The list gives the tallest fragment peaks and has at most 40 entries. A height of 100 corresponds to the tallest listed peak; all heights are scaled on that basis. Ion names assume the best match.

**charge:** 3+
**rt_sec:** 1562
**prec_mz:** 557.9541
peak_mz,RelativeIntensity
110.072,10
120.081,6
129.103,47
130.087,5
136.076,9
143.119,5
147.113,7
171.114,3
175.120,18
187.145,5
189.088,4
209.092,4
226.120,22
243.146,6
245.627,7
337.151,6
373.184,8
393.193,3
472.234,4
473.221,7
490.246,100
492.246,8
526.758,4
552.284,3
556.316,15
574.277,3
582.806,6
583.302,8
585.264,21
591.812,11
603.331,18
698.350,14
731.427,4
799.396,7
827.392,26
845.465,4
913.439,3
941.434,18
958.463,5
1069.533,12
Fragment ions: 175.120: y1; 189.088: a2; 243.146: int(NK); 245.627: y4++; 373.184: b3; 393.193: y3; 472.234: y4-H2O; 473.221: y4-NH3; 490.246: y4; 526.758: b9-NH3++; 552.284: prec-NH3+++; 582.806: b10-H2O++; 583.302: b10-NH3++; 585.264: b5; 591.812: b10++; 603.331: y5; 698.350: b6; 731.427: y6; 799.396: a7; 827.392: b7; 845.465: y7; 913.439: a8; 941.434: b8; 1069.533: b9
Candidate sequences:
- SERPDLENKIPSMR | 99%
PTMs: none
Formula: C69H118N22O24S
Error: -0.3 ppm
Backbone bonds with an ion: 9 of 13
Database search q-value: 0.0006
Cleavage: one end was not made by the enzyme

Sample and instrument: Peptides were produced with trypsin as the protease. Frag. method: HCD.